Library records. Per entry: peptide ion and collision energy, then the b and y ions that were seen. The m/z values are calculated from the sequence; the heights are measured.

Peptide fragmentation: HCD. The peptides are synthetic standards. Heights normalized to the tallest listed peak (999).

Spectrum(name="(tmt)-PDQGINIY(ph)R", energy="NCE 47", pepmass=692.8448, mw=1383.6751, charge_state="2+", Mz=[1058.467,943.440,854.457,815.381,758.360,740.414,645.276,627.330,570.308,531.233,442.250,418.149,175.119], i=[40,50,330,70,30,200,90,749,280,140,999,220,979], assignment=["y8","y7","b6","y6","y5","b5","y4","b4","b3","y3","b2","y2","y1"])

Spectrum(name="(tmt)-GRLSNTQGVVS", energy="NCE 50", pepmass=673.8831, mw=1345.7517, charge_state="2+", Mz=[1043.579,986.558,858.500,757.452,643.409,522.293,493.783,443.293,429.753,379.230,287.192,205.118,106.050], i=[272,257,409,242,182,545,999,333,424,363,288,363,91], assignment=["b8","b7","b6","b5","b4","b8++","b7++","b2","b6++","b5++","b1","y2","y1"])

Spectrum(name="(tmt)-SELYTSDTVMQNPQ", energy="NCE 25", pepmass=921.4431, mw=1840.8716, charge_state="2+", Mz=[1598.757,1484.714,1356.655,1225.615,1126.547,1025.499,823.440,722.392,617.271,486.231,358.172,244.129,147.076], i=[250,153,125,208,83,55,42,42,55,42,153,999,69], assignment=["b12","b11","b10","b9","b8","b7","b5","b4","y5","y4","y3","y2","y1"])

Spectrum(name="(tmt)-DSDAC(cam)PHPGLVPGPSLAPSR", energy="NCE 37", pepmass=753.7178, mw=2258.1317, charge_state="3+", Mz=[1247.711,1150.658,1093.636,1012.436,980.552,881.484,875.377,784.431,778.324,766.872,727.410,689.835,640.301,618.293,583.759,555.248,547.256,506.721,441.246,432.229,430.241,364.208,359.204,345.197,175.119], i=[390,100,40,150,100,999,40,90,649,30,80,140,210,280,330,40,310,240,40,30,30,30,90,40,90], assignment=["y13","y12","y11","b7","y10","y9","b6","y8","b5","b13++","y7","b11++","b10++","b4","b9++","b8++","b3","b7++","y9++","b2","y4","y7++","y3","b1","y1"])

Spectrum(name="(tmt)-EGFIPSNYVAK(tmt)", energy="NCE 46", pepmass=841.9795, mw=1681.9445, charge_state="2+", Mz=[1007.572,974.514,910.520,860.472,823.488,709.445,676.387,563.303,546.381,447.313,416.234,376.276,359.213], i=[40,40,20,30,20,40,250,999,100,310,959,260,480], assignment=["y7","b7","y6","b6","y5","y4","b4","b3","y3","y2","b2","y1","b1"])

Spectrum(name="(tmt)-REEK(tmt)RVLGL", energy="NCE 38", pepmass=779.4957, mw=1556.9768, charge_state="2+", Mz=[1172.720,1043.677,914.635,713.948,685.438,644.357,628.896,579.361,557.377,515.314,457.821,386.271], i=[333,200,999,466,266,799,133,599,133,266,67,400], assignment=["y8","y7","y6","b8++","b7++","b3","b6++","b5++","y5","b2","y6++","b1"])

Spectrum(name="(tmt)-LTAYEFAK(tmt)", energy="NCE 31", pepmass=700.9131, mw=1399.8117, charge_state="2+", Mz=[1058.572,1025.551,957.524,954.513,886.487,807.445,723.424,678.402,594.381,515.339,447.313,444.302,376.276,343.254], i=[999,270,450,270,569,609,380,430,539,480,390,440,390,799], assignment=["y7","b7","y6","b6","y5","b5","y4","b4","y3","b3","y2","b2","y1","b1"])

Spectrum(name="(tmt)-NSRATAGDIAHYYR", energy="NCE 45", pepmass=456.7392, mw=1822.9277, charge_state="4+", Mz=[1002.517,887.490,759.431,709.342,638.305,593.823,587.346,558.304,501.762,501.246,444.248,431.245,415.738,380.219,355.174,344.213,338.182,319.656,294.177,175.119], i=[100,20,10,80,140,10,10,30,999,400,110,60,30,60,10,100,170,100,80,470], assignment=["b8","b7","b5","y5","y4","b10++","b3","b9++","b8++","y3","b7++","b2","b6++","b5++","y5++","b1","y2","y4++","b3++","y1"])

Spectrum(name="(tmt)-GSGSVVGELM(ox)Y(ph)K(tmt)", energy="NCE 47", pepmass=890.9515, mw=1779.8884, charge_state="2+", Mz=[1015.562,902.478,773.435,716.414,619.305,617.346,518.277,431.245,376.276,374.224,287.192], i=[50,320,240,280,150,599,999,260,330,180,240], assignment=["b9","b8","b7","b6","y2","b5","b4","b3","y1","b2","b1"])

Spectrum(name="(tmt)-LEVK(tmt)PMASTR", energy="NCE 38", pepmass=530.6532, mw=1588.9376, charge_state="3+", Mz=[1019.587,708.420,662.329,657.896,624.353,614.380,578.862,571.365,565.276,559.831,513.342,510.297,472.297,464.815,434.236,363.199,343.254,276.167,175.119], i=[20,400,450,420,460,450,440,120,30,460,30,180,390,999,80,50,230,60,889], assignment=["y7","b9++","y6","b8++","y9++","b7++","b6++","b3","y5","y8++","b5++","y7++","b2","b4++","y4","y3","b1","y2","y1"])

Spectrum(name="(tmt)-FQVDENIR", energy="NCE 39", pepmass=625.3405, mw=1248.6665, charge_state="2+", Mz=[962.478,873.442,848.435,745.384,719.393,646.315,604.366,531.289,505.297,402.246,377.239,288.203,175.119], i=[330,180,290,120,739,100,240,999,579,360,380,140,779], assignment=["b6","y7","b5","y6","b4","y5","b3","y4","b2","y3","b1","y2","y1"])

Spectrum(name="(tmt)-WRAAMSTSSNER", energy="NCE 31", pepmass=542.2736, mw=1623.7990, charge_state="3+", Mz=[1053.463,982.426,911.389,780.348,725.851,693.316,661.330,604.308,592.269,560.792,517.276,505.237,466.752,423.236,418.204,416.250,390.678,357.716,347.162,322.198,304.162,286.679,175.119], i=[60,50,80,400,759,270,509,300,420,370,240,170,180,150,30,40,20,130,50,80,60,220,999], assignment=["y10","y9","y8","y7","b11++","y6","b10++","b9++","y5","b8++","b7++","y4","b6++","b5++","y3","b1","y7++","b4++","y6++","b3++","y2","b2++","y1"])

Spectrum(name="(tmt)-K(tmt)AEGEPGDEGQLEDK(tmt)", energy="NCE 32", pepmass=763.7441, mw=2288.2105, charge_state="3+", Mz=[1556.796,1502.717,1428.737,1371.716,1316.653,1242.673,1219.600,1162.579,1127.646,1047.552,973.572,957.478,918.509,899.965,861.488,844.529,835.443,787.508,778.901,733.429,714.872,686.361,658.830,658.465,621.840,620.345,587.428,564.327,535.816,491.303,487.290,422.768,394.258,376.276,367.218,329.736,294.218], i=[10,20,20,20,120,40,30,20,10,120,250,120,150,80,40,30,150,40,450,370,200,370,460,20,999,509,60,100,130,350,919,70,250,539,10,40,50], assignment=["b11","y12","b10","b9","y10","b8","y9","y8","b7","y7","b5","b14++","y6","b13++","y5","b4","b12++","b3","b11++","y4","b10++","b9++","y10++","b2","b8++","y3","b1","b7++","b6++","y2","b5++","b4++","b3++","y1","y4++","b2++","b1++"])